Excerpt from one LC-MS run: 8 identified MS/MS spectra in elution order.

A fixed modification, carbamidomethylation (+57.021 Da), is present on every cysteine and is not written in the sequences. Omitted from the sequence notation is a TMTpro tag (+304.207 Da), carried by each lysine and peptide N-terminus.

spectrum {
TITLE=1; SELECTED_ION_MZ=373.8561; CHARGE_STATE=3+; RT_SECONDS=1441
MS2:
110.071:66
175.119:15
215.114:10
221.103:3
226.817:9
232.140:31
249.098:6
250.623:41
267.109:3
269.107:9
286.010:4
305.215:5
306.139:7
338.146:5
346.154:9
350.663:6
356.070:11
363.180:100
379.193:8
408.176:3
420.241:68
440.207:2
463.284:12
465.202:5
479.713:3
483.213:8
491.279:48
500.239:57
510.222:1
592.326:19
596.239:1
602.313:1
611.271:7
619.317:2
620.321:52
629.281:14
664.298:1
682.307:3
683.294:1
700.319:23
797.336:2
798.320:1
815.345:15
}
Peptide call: DAEHMGR - 0.99
Cleavages seen: 6 of 6
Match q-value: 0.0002
Residues the ladder does not order: none
Assigned peaks: imm(H) (110.07) | y1 (175.12) | y2-NH3 (215.11) | y2 (232.14) | internal EH-H2O (249.10) | y4 2+ (250.62) | internal EH (267.11) | internal HM (269.11) | intact tag (305.22) | y5-H2O 2+ (306.14) | internal AEH (338.15) | y3-NH3 (346.15) | y6 2+ (350.66) | y3 (363.18) | b4 2+ (379.19) | b1 (420.24) | a2 (463.28) | y4-NH3 (483.21) | b2 (491.28) | y4 (500.24) | a3 (592.33) | b3-H2O (602.31) | y5-H2O (611.27) | b3 (620.32) | y5 (629.28) | y6-H2O (682.31) | y6-NH3 (683.29) | y6 (700.32)

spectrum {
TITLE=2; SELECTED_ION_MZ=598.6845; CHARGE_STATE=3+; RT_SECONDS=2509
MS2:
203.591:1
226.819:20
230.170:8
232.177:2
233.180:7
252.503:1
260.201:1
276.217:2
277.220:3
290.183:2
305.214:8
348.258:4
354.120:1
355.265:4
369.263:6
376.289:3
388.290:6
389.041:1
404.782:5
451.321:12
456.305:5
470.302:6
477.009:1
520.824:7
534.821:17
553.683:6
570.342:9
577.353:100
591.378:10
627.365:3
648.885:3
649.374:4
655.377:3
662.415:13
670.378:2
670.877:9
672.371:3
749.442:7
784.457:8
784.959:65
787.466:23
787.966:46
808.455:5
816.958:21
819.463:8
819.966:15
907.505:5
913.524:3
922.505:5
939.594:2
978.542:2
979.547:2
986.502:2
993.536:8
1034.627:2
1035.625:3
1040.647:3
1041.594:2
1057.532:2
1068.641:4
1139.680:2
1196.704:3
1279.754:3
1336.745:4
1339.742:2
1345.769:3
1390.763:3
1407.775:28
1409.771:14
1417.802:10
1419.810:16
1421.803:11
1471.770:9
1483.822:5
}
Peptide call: KAMEAGM[Oxidation]K - 0.90
Cleavages seen: 7 of 7
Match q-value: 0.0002
Residues the ladder does not order: none
Assigned peaks: intact tag (305.21) | b1 2+ (369.26) | b2 2+ (404.78) | y1 (451.32) | b3 2+ (470.30) | b4 2+ (534.82) | b5 2+ (570.34) | precursor-CH4SO 3+ (577.35) | y3-CH4SO (591.38) | y3 (655.38) | y4-CH4SO (662.42) | b7 2+ (672.37) | y6-CH4SO (922.51) | b3 (939.59) | y6 (986.50) | y7-CH4SO (993.54) | a4 (1040.65) | y7 (1057.53) | b4 (1068.64) | b5 (1139.68) | b6 (1196.70)

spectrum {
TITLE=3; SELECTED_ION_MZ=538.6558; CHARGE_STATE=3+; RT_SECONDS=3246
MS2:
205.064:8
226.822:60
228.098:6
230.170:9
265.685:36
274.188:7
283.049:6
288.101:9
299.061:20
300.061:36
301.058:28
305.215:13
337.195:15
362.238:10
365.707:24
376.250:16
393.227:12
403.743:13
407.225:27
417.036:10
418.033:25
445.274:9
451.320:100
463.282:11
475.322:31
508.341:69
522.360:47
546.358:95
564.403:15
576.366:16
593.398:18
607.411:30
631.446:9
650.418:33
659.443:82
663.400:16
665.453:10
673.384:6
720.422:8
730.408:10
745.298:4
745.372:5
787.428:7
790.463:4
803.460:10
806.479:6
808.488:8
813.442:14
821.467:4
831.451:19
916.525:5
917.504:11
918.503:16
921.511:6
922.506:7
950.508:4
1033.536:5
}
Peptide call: GIAIM[Oxidation]GTGAAK - 0.99
Cleavages seen: 9 of 10
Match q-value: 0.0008
Residues the ladder does not order: G6-T7
Assigned peaks: intact tag (305.22) | b1 (362.24) | y1 (451.32) | b2 (475.32) | y2 (522.36) | b3 (546.36) | y3-NH3 (576.37) | y3 (593.40) | a4 (631.45) | y4 (650.42) | b4 (659.44) | b5 (806.48) | y6 (808.49)

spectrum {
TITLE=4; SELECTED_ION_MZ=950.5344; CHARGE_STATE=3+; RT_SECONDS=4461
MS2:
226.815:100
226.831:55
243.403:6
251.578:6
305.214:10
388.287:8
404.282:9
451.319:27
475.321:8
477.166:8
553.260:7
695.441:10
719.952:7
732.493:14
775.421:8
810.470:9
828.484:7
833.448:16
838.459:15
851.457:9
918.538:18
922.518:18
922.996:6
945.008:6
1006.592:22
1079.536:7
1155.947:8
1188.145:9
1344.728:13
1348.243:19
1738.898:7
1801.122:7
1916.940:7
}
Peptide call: VASLSQSSMSEKPVDLMK - 0.90
Cleavages seen: 7 of 17
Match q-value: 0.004
Residues the ladder does not order: S3-E11, P13-V14, L16-M17
Assigned peaks: intact tag (305.21) | b1 (404.28) | y1 (451.32) | b2 (475.32) | y3 (695.44) | y7 2+ (719.95) | y4 (810.47) | y6 (1006.59) | y16 2+ (1188.15)

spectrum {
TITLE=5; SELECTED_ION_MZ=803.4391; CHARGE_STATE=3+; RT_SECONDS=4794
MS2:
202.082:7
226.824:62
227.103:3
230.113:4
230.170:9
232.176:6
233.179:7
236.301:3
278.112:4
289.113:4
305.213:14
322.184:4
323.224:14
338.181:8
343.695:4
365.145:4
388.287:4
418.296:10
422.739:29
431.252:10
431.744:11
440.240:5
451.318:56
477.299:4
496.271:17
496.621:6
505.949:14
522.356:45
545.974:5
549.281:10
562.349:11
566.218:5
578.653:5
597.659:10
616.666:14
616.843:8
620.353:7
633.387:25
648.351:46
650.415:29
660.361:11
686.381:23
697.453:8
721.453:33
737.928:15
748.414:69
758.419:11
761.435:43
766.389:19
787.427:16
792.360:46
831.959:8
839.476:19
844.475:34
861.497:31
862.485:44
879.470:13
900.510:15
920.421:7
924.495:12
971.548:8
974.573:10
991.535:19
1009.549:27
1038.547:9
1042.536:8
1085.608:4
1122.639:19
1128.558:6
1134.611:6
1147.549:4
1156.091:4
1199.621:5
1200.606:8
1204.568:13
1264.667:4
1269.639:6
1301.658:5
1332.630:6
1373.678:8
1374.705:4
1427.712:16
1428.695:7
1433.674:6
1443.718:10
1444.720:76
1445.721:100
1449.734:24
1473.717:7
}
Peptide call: DEVITFISNSNYAQAK - 0.99
Cleavages seen: 11 of 15
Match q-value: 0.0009
Residues the ladder does not order: D1-E2, N9-Y12
Assigned peaks: internal SNS (289.11) | intact tag (305.21) | internal SNY (365.15) | y1 (451.32) | y2 (522.36) | b2 (549.28) | a3 (620.35) | y3-NH3 (633.39) | b3 (648.35) | y3 (650.42) | y4 (721.45) | b4 (761.44) | b5-H2O (844.48) | b5 (862.49) | b6-H2O (991.54) | b6 (1009.55) | b7 (1122.64) | y8 (1199.62) | y9-NH3 (1269.64)
Likely interfering peptide: GSLADILTQGNLQPNNEYR, 3+, precursor 803.09. Ions: y2 (338.18) | b3 (562.35) | b5 (748.41) | y6 (792.36) | b6 (861.50) | y7 (920.42) | y9 (1147.55) | y10 (1204.57) | y11 (1332.63) | y12 (1433.67)

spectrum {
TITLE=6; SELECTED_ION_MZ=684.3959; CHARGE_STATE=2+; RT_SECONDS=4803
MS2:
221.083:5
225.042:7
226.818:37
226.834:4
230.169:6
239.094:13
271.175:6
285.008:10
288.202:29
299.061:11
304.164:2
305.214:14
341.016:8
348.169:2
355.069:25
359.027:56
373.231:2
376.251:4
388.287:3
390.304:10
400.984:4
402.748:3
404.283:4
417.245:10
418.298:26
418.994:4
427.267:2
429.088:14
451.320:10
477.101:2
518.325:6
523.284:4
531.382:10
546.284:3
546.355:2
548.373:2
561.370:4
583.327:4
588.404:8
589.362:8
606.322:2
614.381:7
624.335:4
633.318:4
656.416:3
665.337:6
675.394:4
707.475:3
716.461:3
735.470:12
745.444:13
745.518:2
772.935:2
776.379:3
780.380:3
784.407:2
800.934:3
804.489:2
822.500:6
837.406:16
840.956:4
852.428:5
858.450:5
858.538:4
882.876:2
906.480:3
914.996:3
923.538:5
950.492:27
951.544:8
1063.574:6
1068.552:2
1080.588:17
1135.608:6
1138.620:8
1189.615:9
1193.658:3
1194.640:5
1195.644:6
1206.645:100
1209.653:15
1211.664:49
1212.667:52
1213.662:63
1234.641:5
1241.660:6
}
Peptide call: ILGFSEELR - 0.99
Cleavages seen: 8 of 8
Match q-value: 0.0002
Residues the ladder does not order: none
Assigned peaks: y2-NH3 (271.18) | y2 (288.20) | intact tag (305.21) | a1 (390.30) | y3 (417.25) | b1 (418.30) | b2 (531.38) | y4 (546.28) | b3 (588.40) | y5 (633.32) | precursor-H2O 2+ (675.39) | a4 (707.48) | b4 (735.47) | y6 (780.38) | b5-H2O (804.49) | b5 (822.50) | y7 (837.41) | y8 (950.49) | b6 (951.54) | b7 (1080.59) | b8 (1193.66)

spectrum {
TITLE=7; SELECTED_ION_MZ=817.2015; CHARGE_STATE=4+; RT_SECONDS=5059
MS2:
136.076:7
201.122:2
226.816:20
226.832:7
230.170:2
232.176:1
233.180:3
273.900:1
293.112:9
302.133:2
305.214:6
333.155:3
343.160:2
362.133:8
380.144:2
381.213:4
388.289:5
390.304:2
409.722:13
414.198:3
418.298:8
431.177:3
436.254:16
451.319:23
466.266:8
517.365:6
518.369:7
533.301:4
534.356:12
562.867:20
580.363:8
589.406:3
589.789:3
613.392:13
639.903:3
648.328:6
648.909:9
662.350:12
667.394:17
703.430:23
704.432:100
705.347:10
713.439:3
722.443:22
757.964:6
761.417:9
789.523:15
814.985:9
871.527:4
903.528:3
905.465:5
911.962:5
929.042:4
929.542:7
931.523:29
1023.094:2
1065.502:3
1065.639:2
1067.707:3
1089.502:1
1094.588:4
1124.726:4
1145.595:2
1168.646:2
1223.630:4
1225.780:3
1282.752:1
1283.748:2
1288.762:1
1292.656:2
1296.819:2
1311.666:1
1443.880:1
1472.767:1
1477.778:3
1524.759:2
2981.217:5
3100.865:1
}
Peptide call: MPEVGIYESVDINAFATGPSKK - 0.99
Cleavages seen: 16 of 21
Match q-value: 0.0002
Residues the ladder does not order: P2-E3, G5-I6, S9-V10, P19-K21
Assigned peaks: imm(Y) (136.08) | internal SVD (302.13) | intact tag (305.21) | internal NAF (333.16) | internal DIN (343.16) | internal YES-H2O (362.13) | internal YES (380.14) | internal DINA (414.20) | internal ESVD (431.18) | b1 (436.25) | y1 (451.32) | y4 2+ (534.36) | y5 2+ (562.87) | y6 2+ (613.39) | y7-H2O 2+ (639.90) | y7 2+ (648.91) | b3 (662.35) | y8-H2O 2+ (713.44) | y8 2+ (722.44) | y9 2+ (757.96) | b4 (761.42) | y10 2+ (814.99) | y11 2+ (871.53) | a6 (903.53) | y12 2+ (929.04) | y12 2+ isotope (929.54) | b6 (931.52) | y4 (1067.71) | b7 (1094.59) | y5 (1124.73) | b8 (1223.63) | y6 (1225.78) | b9-H2O (1292.66) | y7 (1296.82) | y8 (1443.88) | b11 (1524.76)

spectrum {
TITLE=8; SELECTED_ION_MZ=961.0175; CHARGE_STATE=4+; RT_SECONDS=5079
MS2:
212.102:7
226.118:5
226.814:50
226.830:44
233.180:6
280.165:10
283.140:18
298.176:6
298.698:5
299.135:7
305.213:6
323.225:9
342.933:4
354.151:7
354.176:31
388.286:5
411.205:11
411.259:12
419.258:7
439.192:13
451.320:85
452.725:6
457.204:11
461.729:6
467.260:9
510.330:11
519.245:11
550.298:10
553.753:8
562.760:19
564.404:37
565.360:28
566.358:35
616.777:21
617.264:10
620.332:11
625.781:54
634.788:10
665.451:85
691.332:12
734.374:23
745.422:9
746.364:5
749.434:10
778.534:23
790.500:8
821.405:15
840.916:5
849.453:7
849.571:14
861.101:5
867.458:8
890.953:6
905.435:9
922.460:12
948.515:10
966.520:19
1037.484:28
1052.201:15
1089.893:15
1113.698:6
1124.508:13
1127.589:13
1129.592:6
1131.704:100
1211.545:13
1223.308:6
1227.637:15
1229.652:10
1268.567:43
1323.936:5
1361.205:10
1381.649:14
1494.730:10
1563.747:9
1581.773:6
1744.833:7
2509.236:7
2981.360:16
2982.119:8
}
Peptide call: NNSNSTDSSGILSYPNSGTPVTLVPGQAITLK - 0.99
Cleavages seen: 19 of 31
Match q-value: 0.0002
Residues the ladder does not order: N2-S3, P15-V24, P25-Q27
Assigned peaks: internal PN (212.10) | internal TPV-H2O (280.17) | internal PGQ (283.14) | internal TPV (298.18) | internal PNS (299.14) | intact tag (305.21) | internal PGQA (354.18) | internal PVTL (411.26) | b1 (419.26) | y1 (451.32) | internal PNSGT (457.20) | internal PGQAI (467.26) | internal PVTLV (510.33) | y2 (564.40) | y8 2+ (566.36) | b3 (620.33) | y3 (665.45) | b4 (734.37) | y4 (778.53) | b5 (821.41) | y5 (849.57) | b6-NH3 (905.44) | b6 (922.46) | b7 (1037.48) | y8-H2O (1113.70) | b8 (1124.51) | y8 (1131.70) | b9 (1211.55) | b10 (1268.57) | b11 (1381.65) | b12 (1494.73) | b13-H2O (1563.75) | b13 (1581.77) | b14 (1744.83)

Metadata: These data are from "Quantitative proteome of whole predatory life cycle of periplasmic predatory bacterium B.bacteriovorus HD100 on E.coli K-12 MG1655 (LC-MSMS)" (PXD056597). The analysed material came from Bdellovibrio bacteriovorus HD100. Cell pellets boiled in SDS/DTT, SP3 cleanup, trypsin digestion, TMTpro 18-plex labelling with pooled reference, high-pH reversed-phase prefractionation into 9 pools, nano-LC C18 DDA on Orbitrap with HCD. Conditions of this sample: strain: HD100 and K-12 MG1655; material: cell pellet; genotype: wild type; medium: Ca/HEPES buffer. Enzymatic digestion was performed using trypsin. Mass spectrometer used: Orbitrap Fusion Lumos.